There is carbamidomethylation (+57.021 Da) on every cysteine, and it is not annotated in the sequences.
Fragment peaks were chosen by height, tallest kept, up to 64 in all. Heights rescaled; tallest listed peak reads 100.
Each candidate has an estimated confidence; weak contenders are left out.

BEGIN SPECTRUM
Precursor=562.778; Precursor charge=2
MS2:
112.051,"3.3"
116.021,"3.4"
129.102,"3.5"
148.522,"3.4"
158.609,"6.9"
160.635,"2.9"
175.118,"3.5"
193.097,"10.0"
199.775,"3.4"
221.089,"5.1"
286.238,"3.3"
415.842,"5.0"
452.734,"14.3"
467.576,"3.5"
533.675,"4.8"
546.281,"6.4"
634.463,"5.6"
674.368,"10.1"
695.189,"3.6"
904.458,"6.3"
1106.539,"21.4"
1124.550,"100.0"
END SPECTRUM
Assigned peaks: 175.118: y_1, 546.281: y_4, 674.368: y_5, 904.458: y_7, 452.734: y_7(2+), 221.089: b_2, 193.097: a_2
Match: GYTEKQWGR 99%
Formula: C50H73N15O15; Theoretical neutral mass: 1123.5411 Da; Bonds covered: 4 of 8; Protein's organism: Escherichia coli; Neutral mass: 1123.541 Da

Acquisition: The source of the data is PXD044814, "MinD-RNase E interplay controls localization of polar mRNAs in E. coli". The sample derives from Escherichia coli. Sample details: strain: chi1488 (minicell-producing); material: minicells (cell poles); extract: anti-GFP pull-down of MS2-GFP-bound RNA, on-bead tryptic digest. Enzyme: trypsin. Measured on Q Exactive Plus. Fragments with a clear isotope pattern were recalculated as singly charged ions.